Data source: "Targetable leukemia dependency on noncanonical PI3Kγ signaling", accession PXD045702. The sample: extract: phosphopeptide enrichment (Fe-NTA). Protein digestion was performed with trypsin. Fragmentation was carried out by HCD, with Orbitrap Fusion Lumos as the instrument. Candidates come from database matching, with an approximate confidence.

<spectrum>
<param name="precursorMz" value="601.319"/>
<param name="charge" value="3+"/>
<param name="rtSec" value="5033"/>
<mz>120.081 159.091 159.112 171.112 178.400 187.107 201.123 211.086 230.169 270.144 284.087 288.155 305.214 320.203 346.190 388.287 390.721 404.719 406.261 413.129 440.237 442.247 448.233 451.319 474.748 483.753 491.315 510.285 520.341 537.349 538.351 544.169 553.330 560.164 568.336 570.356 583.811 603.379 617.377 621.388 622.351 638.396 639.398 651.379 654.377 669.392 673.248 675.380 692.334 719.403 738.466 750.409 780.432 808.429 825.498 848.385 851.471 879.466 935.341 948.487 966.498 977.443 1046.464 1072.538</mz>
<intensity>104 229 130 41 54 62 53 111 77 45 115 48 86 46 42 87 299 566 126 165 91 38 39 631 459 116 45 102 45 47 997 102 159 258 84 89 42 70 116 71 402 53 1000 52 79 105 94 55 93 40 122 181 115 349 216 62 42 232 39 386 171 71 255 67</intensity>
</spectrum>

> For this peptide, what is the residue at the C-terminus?
Lysine (K).

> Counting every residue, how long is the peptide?
10 residues.

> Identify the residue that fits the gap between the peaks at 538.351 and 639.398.
Subtraction gives 101.047, which matches the residue mass of threonine (T) (101.048).

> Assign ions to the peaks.
  639.398 y3
  538.351 y2
  451.319 y1
  622.351 b3-H3PO4
  808.429 b4-H3PO4
  1046.464 b6-H2O
  879.466 b5-H3PO4
  159.091 imm. W
  825.498 y5
  966.498 b6-H3PO4
  553.330 b2
  159.112 internal-SV-CO
  406.261 b1
  738.466 y4
  120.081 imm. F
  692.334 a3
  305.214 tag ion
  621.388 y3-H2O
  977.443 b5
  187.107 internal-SV
  201.123 internal-VT
  288.155 internal-SVT
  320.203 y3(2+)
  520.341 y2-H2O
  270.144 internal-SVT-H2O

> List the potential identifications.
[+304.2071]-TFS[+79.9663]WASVTSK[+304.2071]
Estimated confidence: 99%

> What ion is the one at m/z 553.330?
m/z 553.330 is b2: the first 2 residues (TF), charge 1+.